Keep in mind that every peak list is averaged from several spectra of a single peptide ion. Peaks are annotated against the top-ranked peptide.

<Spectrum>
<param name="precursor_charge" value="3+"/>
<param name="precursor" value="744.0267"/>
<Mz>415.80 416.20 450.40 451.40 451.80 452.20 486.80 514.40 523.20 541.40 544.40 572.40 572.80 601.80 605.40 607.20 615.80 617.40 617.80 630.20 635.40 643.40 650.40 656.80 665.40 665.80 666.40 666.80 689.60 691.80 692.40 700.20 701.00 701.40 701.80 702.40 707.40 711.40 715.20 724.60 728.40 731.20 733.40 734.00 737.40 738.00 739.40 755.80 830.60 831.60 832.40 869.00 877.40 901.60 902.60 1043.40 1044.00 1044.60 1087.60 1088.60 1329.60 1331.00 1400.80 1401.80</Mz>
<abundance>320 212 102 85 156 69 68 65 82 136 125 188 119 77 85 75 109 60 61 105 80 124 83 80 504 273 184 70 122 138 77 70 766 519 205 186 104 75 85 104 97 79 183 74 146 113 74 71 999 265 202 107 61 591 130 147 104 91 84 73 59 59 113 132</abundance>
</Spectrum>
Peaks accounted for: 605.40: y(5), 733.40: y(6) +Q, 830.60: y(7) +P, 415.80: y(7)^2+, 901.60: y(8) +A, 486.80: y(9)^2+ +A, 1087.60: y(10) +D, 544.40: y(10)^2+, 523.20: b(10)^2+, 572.40: b(11)^2+ +V, 630.20: b(12)^2+ +D, 1329.60: b(13) +A, 665.40: b(13)^2+, 1400.80: b(14) +A, 701.00: b(14)^2+, 869.00: b(17)-H2O^2+, 831.60: y(7) iso1, 902.60: y(8) iso1, 1088.60: y(10) iso1
Suggested sequence: TQMGGQVNVEVDAAPQEDLTK - very likely
PTMs: none; Chemical formula: C92H152N26O36S; Bond coverage: 7 of 20; Order not shown by the fragments: T1-E10, E17-K21

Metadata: The sample is from Danio rerio. These are CID spectra. Low-resolution MS/MS; allow 0.5 m/z on fragment masses.